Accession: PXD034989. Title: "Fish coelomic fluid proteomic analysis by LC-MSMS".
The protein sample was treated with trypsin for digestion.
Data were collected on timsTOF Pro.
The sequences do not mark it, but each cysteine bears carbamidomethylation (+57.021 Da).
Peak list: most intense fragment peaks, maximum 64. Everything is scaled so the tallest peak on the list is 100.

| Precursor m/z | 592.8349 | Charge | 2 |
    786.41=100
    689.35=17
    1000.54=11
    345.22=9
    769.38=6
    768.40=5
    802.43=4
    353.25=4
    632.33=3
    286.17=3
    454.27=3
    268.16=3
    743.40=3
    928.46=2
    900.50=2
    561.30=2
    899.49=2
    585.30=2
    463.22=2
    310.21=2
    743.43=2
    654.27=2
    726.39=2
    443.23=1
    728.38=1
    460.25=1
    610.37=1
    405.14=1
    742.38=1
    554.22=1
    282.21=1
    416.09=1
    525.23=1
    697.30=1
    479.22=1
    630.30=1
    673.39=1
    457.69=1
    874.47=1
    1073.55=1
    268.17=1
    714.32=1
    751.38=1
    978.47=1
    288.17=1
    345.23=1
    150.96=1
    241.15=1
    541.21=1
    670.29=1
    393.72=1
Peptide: ALTLPGATDGLR
How sure: confident
Modifications: none; Molecular formula: C51H89N15O17; Explained intensity: 75%; Bonds covered: 8 of 11; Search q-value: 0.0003; Measured neutral mass: 1183.655 Da; Residues the ladder does not order: A1-L2, G10-R12
Identified fragments: 268.16 is b(3)-H2O, 286.17 is b(3), 345.22 is y(3), 443.23 is y(4)-NH3, 460.25 is y(4), 561.30 is y(5), 632.33 is y(6), 689.35 is y(7), 768.40 is y(8)-H2O, 769.38 is y(8)-NH3, 786.41 is y(8), 899.49 is y(9), 900.50 is y(9) iso1, 1000.54 is y(10)